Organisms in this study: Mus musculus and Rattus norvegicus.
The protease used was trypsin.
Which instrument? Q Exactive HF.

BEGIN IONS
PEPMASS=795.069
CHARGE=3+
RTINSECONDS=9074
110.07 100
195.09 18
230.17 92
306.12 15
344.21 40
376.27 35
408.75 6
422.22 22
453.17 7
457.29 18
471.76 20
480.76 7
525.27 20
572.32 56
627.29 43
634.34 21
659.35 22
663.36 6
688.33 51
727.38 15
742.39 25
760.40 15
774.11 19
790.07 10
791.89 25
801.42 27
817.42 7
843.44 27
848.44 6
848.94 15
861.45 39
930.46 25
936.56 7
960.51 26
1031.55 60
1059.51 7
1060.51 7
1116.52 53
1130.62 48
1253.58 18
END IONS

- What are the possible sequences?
  (tmt)-NLDSTTVAVHGEEIYC(mmts)K(tmt) (0.99)

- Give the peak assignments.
  H immonium at 110.07 | tag ion at 230.17 | b_8 at 1031.55 | b_3 at 572.32 | y_7 at 1116.52 | y_3 at 688.33 | b_9 at 1130.62 | y_8++ at 627.29 | b_1 at 344.21 | b_6 at 861.45 | y_1 at 376.27 | b_6-H2O at 843.44 | y_4 at 801.42 | b_7 at 960.51 | y_5 at 930.46 | b_5-H2O at 742.39 | b_13++ at 791.89 | b_4 at 659.35 | b_10++ at 634.34 | y_2 at 525.27 | b_2 at 457.29 | y_8 at 1253.58 | HG internal at 195.09 | b_12++ at 727.38 | b_5 at 760.40 | HGEE internal at 453.17 | y_6 13C at 1060.51 | y_6 at 1059.51 | b_14++ at 848.44

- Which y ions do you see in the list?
  y1, y2, y3, y4, y5, y6, y7 and y8.

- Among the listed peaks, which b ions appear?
  b1, b2, b3, b4, b5, b6, b7, b8, b9, b10, b12, b13 and b14.

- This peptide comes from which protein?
  Cysteine and glycine-rich protein 1 (Csrp1, P97315, Mus musculus), residues 43 to 59 (not unique: other genes encoding it, 1).

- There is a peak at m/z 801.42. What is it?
  The peak at m/z 801.42 is assigned to y_4, which represents the last 4 residues (IYCK), charge 1+.